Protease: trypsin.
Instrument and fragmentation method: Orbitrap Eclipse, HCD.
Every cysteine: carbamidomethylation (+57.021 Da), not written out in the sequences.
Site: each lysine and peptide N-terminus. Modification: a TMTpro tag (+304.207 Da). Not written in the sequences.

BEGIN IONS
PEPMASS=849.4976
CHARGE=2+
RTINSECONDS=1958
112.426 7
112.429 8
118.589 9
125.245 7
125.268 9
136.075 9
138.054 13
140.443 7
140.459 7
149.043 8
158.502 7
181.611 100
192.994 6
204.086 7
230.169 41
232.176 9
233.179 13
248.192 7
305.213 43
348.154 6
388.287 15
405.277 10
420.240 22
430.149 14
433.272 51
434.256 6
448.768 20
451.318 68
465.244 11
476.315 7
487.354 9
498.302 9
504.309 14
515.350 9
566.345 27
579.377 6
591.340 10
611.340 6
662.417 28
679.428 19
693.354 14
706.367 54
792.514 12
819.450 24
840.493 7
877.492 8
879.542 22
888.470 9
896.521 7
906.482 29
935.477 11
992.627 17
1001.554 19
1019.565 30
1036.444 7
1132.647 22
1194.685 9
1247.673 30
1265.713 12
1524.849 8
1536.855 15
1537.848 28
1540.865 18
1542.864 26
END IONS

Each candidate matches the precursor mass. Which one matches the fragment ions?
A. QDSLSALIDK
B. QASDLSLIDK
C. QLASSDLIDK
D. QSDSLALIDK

B. Matched b and y ion counts: 10 for A, 17 for B, 10 for C and 10 for D.

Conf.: 0.99
Assigned peaks: 305.21: whole tag, 405.28: a1, 433.27: b1, 451.32: y1, 476.32: a2, 504.31: b2, 566.35: y2, 591.34: b3, 679.43: y3, 706.37: b4, 792.51: y4, 819.45: b5, 840.49: prec-H2O++, 879.54: y5, 888.47: b6-H2O, 906.48: b6, 992.63: y6, 1001.55: b7-H2O, 1019.57: b7, 1132.65: b8, 1194.69: y8, 1247.67: b9, 1265.71: y9